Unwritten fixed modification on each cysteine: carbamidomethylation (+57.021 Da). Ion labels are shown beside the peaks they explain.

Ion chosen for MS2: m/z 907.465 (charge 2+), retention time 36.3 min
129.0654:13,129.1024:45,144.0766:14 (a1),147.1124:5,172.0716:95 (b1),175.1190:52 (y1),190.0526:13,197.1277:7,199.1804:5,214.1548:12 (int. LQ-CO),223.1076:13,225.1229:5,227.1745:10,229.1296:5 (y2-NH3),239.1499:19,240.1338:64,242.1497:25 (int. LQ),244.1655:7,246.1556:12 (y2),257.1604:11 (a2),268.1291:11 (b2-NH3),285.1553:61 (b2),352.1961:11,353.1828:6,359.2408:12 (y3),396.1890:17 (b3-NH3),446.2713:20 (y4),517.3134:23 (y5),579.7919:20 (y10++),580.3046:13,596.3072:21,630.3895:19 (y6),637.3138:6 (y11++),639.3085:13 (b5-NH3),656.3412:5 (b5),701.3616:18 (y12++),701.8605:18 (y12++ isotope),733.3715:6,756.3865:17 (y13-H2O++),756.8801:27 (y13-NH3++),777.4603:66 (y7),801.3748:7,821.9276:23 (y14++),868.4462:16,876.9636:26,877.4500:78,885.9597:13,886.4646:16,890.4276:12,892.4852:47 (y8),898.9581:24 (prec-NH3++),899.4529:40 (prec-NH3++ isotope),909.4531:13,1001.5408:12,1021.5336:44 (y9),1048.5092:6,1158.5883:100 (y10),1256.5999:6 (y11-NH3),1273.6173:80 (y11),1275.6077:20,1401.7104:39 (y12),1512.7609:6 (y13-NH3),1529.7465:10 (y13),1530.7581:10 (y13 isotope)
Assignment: [+43.0058]-QLQKDHEDFLASLAR (99%)
Monoisotopic mass: 1812.9119 Da | Protein match: Spectrin alpha chain, erythrocytic 1 (SPTA1, P02549) | Organism: Homo sapiens | Measured neutral mass: 1812.915 Da | Residues the ladder does not order: none

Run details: The material is from Homo sapiens. The sample: material: lung tissue; clinical group: adjacent non-tumor lung; method: label-free LC-MS/MS, Q Exactive, basic reversed-phase fractionation; fraction: bRPLC fraction 10. Enzymatic digestion was performed using trypsin. Fragmentation | HCD.